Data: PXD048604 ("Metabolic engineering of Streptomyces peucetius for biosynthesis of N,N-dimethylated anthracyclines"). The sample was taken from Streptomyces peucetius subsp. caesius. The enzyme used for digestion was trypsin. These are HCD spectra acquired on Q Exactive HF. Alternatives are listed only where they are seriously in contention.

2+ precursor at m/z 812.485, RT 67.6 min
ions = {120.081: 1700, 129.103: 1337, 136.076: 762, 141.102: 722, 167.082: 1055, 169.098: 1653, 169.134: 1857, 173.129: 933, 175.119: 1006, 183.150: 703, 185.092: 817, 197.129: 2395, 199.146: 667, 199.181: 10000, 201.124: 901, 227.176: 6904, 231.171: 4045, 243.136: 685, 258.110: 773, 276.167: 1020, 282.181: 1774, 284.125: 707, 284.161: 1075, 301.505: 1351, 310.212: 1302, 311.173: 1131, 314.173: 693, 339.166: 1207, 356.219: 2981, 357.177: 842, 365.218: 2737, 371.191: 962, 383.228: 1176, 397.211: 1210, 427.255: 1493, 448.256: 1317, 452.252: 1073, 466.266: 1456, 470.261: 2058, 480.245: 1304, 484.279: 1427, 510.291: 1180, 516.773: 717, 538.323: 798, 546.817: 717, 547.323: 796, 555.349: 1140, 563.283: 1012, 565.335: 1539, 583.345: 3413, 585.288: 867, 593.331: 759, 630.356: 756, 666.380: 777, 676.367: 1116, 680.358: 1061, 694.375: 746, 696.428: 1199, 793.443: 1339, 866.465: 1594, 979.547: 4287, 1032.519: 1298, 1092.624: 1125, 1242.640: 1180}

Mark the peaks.
199.181 (a2), 227.176 (b2), 979.547 (b10), 231.171 (y2), 583.345 (b6), 356.219 (b3), 282.181 (internal PAL), 169.098 (internal PA), 565.335 (b6-H2O), 427.255 (b4), 466.266 (b5-H2O), 484.279 (b5), 793.443 (b8-H2O), 397.211 (internal LDPA), 696.428 (b7), 383.228 (internal PALT), 555.349 (a6), 1092.624 (b11), 371.191 (internal IEAG), 173.129 (internal TV-CO), 201.124 (internal TV), 357.177 (internal EAGV), 258.110 (internal EAG), 141.102 (internal PA-CO), 284.125 (internal DPA), 314.173 (internal IEA), 243.136 (internal IE), 199.146 (internal VV)

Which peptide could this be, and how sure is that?
LIEAGVLDPALTTVVL (prob. 0.99)

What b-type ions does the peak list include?
b2, b3, b4, b5, b6, b7, b10 and b11.